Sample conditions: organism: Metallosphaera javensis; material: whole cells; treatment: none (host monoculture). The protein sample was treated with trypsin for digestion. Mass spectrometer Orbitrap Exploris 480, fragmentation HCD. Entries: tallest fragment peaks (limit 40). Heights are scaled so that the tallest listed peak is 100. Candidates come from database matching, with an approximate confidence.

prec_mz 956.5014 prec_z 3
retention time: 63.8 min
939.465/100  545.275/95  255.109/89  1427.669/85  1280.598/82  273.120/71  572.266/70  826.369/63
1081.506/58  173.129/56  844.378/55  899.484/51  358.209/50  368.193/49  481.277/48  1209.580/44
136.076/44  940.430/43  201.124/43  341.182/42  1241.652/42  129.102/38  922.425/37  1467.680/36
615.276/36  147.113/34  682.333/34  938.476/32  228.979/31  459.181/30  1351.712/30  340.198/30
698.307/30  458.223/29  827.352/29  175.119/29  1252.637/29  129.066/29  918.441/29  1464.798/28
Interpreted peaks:
  147.113 y1
  545.275 y5
  682.333 y6
  1252.637 y11
  1351.712 y12
  1464.798 y13
  899.484 y16(2+)
  1241.652 y22(2+)
  129.066 b2
  273.120 b4
  615.276 b7
  844.378 b9
  129.102 y1-H2O
  481.277 y5-CH4SO
  255.109 b4-H2O
  368.193 b5-H2O
  698.307 b8-H2O
  826.369 b9-H2O
  827.352 b9-NH3
  939.465 b10-H2O
  940.430 b10-NH3
  173.129 int. SI-CO
  201.124 int. SI
  458.223 int. DTQL
  459.181 int. NDTQ
  136.076 imm Y
Top hit: AGGSINDTQLIYGIIVDKEVVHPGM[Oxidation]PK
Confidence in the match: high, 90%
PTMs: oxidation on M25
Molecular formula: C127H207N33O40S
Calculated mass: 2866.4899 Da
Error: -2.6 ppm
Bond coverage: 12 of 26
Measured neutral mass: 2866.482 Da